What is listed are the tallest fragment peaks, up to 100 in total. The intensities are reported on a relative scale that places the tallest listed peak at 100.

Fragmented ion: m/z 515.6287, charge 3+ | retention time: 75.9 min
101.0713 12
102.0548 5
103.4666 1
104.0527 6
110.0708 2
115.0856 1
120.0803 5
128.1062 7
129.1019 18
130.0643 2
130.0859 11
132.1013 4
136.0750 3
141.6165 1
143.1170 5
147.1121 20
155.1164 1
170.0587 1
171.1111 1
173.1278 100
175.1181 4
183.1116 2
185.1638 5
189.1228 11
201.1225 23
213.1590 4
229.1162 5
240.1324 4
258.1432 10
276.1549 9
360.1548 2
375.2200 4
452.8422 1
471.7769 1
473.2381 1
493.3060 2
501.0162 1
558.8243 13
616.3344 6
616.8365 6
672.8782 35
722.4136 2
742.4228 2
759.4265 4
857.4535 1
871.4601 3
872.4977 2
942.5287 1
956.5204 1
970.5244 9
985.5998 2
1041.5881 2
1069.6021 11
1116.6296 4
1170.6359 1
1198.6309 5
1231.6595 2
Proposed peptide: TVLDMLIREVVEK (prob. 99%)
Modified residues: none
Monoisotopic mass: 1543.8644 Da
Precursor mass error: -0.1 ppm
Protein: Radial spoke head protein 3 homolog (RSPH3, Q86UC2)
Taxon: Homo sapiens
Assigned peaks:
| m/z | ion |
|---|---|
| 102.05 | imm. E |
| 104.05 | imm. M |
| 129.10 | y1-18 |
| 130.09 | y1-17 |
| 147.11 | y1 |
| 173.13 | a2 |
| 183.11 | b2-18 |
| 185.16 | VL-28 internal |
| 201.12 | b2 |
| 213.16 | VL internal |
| 229.12 | LD internal |
| 258.14 | y2-18 |
| 276.15 | y2 |
| 360.15 | LDM internal |
| 375.22 | y3 |
| 471.78 | b8^2+ |
| 473.24 | LDML internal |
| 493.31 | y8^2+ |
| 558.82 | y9^2+ |
| 616.33 | y10^2+ |
| 616.84 | y10^2+ isotope |
| 672.88 | y11^2+ |
| 722.41 | y12^2+ |
| 742.42 | y6-17 |
| 759.43 | y6 |
| 942.53 | b8 |
| 985.60 | y8 |
| 1116.63 | y9 |
| 1170.64 | b10 |
| 1231.66 | y10 |

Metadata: The sample was prepared from Homo sapiens. Recorded for this sample: material: ejaculated spermatozoa. Digestion: trypsin. Fragmented by HCD.